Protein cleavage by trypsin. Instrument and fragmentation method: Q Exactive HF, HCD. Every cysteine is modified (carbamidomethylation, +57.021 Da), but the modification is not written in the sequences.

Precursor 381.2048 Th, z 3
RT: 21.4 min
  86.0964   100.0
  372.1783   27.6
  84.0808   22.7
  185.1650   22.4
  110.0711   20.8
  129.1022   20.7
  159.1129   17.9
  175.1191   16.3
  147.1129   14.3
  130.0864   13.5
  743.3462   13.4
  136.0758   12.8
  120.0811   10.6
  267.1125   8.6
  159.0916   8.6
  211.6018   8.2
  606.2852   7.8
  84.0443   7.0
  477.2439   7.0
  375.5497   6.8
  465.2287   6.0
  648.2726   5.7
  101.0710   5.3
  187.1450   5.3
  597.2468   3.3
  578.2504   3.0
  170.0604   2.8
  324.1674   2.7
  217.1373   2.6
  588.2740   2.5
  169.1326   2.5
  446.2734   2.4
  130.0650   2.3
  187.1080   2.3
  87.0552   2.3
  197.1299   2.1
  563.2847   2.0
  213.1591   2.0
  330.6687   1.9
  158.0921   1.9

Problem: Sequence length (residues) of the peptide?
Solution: Peptide length = 10 residues.

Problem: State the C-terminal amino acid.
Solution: K = lysine.

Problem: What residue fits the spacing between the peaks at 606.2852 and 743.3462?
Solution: Measured gap 137.0610 versus residue mass 137.0589: a match to histidine (H).

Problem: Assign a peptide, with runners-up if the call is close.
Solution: LVSVHESGWK [99%]

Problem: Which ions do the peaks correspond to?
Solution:
86.0964: imm L/I
372.1783: y6^2
84.0808: imm K-NH3
185.1650: a2
110.0711: imm H
129.1022: y1-H2O
159.1129: internal-VS-CO
147.1129: y1
130.0864: y1-NH3
743.3462: y6
159.0916: imm W
606.2852: y5
84.0443: imm E-H2O
477.2439: y4
465.2287: y8^2
324.1674: internal-SVH
588.2740: y5-H2O
187.1080: internal-VS
213.1591: b2

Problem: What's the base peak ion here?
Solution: It is imm L/I at m/z 86.0964: the immonium ion of leucine or isoleucine.

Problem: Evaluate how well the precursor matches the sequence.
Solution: Compared with the calculated m/z (381.2049), the error amounts to -0.2 ppm.